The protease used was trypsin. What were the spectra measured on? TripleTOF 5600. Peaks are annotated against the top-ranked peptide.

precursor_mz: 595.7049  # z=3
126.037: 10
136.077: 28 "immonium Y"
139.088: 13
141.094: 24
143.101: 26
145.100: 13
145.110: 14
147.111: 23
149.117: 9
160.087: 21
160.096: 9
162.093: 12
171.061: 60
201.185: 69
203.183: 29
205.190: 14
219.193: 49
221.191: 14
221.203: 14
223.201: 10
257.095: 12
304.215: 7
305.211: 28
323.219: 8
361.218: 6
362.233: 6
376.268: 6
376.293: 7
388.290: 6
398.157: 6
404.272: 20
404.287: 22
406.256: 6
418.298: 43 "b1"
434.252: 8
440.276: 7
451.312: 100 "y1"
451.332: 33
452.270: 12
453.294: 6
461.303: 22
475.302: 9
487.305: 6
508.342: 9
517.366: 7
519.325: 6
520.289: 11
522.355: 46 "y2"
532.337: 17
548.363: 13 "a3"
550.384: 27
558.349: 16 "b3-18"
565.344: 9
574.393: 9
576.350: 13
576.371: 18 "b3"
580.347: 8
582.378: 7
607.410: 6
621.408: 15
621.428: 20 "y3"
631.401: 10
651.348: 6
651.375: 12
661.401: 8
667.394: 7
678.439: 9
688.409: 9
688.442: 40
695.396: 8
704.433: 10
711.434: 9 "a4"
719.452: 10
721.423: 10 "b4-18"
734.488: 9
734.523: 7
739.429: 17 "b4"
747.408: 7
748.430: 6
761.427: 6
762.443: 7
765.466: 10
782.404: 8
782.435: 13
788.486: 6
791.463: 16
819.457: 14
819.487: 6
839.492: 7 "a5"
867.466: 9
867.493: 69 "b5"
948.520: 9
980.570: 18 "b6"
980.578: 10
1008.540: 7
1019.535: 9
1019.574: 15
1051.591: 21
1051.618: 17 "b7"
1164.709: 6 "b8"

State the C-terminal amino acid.
Lysine, i.e. K.

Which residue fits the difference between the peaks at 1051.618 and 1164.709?
Gap: 113.091 | Match: leucine or isoleucine (L/I) | Residue mass: 113.084

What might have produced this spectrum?
[+304.2054]-IGTYQLAIVAK[+304.2054]
Chance of being right: 99%

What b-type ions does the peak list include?
b1, b3, b4, b5, b6, b7 and b8.

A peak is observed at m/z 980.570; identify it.
m/z 980.570 is b6: the first 6 residues (IGTYQL), charge 1+.

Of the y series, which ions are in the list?
y1, y2 and y3.

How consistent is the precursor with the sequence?
That is an error of -5.2 ppm, since the calculated m/z is 595.7080.